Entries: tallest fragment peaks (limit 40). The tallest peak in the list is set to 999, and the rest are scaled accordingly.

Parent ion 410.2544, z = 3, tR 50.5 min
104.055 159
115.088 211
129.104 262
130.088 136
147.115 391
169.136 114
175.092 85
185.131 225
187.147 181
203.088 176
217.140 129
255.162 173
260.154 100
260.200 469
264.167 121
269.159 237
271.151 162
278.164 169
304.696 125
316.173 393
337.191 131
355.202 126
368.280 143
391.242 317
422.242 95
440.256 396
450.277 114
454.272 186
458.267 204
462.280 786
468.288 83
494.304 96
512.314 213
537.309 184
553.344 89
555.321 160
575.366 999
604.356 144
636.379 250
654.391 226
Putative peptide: EKLSPVLAMIK
Est. probability: 0.99
Runners-up: nothing close
Mods: none | Formula: C56H101N13O15S | Cleavages seen: 7 of 10 | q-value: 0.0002 | From protein: Aldehyde-alcohol dehydrogenase (adhE, A0AAW9JXB7) | Precursor neutral mass: 1227.741 Da | Residues the ladder does not order: E1-S4
Annotated peaks: Imm-M (104.055); y1-H2O (129.104); y1-NH3 (130.088); y1 (147.115); internal-AM-CO (175.092); internal-LA (185.131); internal-AM (203.088); y2 (260.200); b5-H2O++ (269.159); b5++ (278.164); internal-LAM (316.173); y3 (391.242); b4-H2O (440.256); b4 (458.267); y4 (462.280); b5-H2O (537.309); b5 (555.321); y5 (575.366); b6-H2O (636.379); b6 (654.391)

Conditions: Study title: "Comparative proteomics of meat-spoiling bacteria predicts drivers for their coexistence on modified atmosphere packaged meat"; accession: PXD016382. Experimental condition: material: bacterial cells; medium: meat simulation medium; time: exponential growth phase. Digest: trypsin. Precursors were fragmented using HCD; instrument: Q Exactive HF-X.